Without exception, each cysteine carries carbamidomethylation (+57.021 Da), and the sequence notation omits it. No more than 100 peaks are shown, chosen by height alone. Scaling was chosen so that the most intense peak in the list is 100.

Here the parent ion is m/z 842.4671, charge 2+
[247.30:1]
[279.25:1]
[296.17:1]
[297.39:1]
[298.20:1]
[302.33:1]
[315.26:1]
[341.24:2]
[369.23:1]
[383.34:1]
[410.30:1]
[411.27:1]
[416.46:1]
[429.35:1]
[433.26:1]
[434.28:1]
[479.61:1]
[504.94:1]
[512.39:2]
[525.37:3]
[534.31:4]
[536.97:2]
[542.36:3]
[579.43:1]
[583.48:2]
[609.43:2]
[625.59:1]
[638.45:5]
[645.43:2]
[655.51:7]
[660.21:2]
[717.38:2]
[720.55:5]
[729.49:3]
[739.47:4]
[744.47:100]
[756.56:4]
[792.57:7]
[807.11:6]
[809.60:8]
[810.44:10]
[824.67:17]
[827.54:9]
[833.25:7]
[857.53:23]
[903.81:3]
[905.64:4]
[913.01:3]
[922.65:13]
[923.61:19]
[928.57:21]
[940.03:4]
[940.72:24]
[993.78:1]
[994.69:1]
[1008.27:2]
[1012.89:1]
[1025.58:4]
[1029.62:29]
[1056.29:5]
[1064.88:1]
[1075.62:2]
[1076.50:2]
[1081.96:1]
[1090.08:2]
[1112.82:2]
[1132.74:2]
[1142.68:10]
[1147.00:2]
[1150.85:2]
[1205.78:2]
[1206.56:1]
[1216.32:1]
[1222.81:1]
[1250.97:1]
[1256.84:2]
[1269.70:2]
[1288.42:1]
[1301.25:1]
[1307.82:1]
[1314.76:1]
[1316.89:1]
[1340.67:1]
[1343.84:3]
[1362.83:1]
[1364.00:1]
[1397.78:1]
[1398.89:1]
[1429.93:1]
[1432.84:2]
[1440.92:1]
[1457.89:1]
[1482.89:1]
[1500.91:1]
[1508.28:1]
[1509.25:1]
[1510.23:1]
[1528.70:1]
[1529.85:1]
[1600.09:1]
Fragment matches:
744.47	y6
1029.62	y9
940.72	b9
857.53	y7
928.57	y8
923.61	b9-NH3
922.65	b9-H2O
1142.68	y10
810.44	b8-NH3
827.54	b8
809.60	b8-H2O
655.51	b6
720.55	y13-H2O++
638.45	b6-NH3
756.56	b7
739.47	b7-NH3
534.31	y4
542.36	b5
1343.84	y12
729.49	y13++
525.37	b5-NH3
1256.84	y11
Call: IINSNLTAIPITEER, very high
Precursor mass error: -0.4 ppm | Bonds covered: 9 of 14 | Protein: LysR family regulatory protein (NWMN_0035, A0A0H3KD85) | Protein positions: 151-165 | Taxon: Staphylococcus aureus | Precursor neutral mass: 1682.920 Da

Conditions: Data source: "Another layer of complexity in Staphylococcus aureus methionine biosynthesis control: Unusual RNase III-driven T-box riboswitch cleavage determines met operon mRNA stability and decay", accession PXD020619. Derived from Staphylococcus aureus subsp. aureus str. Newman. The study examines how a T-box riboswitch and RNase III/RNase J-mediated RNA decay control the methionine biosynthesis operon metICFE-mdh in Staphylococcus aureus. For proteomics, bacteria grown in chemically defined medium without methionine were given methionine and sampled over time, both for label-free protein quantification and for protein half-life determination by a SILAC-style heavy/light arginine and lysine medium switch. Conditions of this sample: strain: Newman; material: cells; medium: chemically defined medium without methionine; treatment: methionine addition after methionine deprivation; dose: 10 mM methionine. Peptides were generated by digestion with trypsin. Fragment masses are of low resolution, good to about 0.5 m/z.